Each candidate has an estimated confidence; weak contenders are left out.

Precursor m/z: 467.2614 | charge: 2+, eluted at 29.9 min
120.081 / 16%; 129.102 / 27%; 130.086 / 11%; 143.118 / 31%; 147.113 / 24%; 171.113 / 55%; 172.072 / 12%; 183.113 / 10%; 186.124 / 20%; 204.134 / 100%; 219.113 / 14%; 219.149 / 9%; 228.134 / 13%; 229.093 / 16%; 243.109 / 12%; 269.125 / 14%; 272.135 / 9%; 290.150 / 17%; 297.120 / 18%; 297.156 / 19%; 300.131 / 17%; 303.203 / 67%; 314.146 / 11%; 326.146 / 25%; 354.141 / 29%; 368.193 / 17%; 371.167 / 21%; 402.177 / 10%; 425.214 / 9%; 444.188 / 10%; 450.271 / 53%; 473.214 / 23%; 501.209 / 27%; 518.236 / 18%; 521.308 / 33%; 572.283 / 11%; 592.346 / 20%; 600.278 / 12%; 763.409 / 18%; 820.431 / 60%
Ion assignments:
147.113 y1 +K
204.134 y2 +G
303.203 y3 +V
450.271 y4 +F
521.308 y5 +A
592.346 y6 +A
763.409 y8 +GN
820.431 y9 +G
171.113 b2 +LG
228.134 b3 +G
129.102 y1-H2O
130.086 y1-NH3
186.124 y2-H2O
143.118 a2
172.072 internal GN
219.113 internal AF
229.093 internal GGN
243.109 internal GNA
290.150 internal AAF
300.131 internal GGNA
314.146 internal GNAA
120.081 F immonium
First choice: LGGNAAFVGK
Chance of being right: 0.99
PTMs: none
Elemental formula: C42H68N12O12
Calculated monoisotopic mass: 932.5080 Da
Share of listed intensity explained: 69%
Backbone bonds with an ion: 9 of 9
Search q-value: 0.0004
Protein match: fructokinase (Q42645)
Precursor neutral mass: 932.508 Da

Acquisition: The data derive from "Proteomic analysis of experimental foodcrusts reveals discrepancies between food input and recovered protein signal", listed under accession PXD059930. For digestion, trypsin was used. Instrument: Orbitrap Fusion; fragmentation: HCD.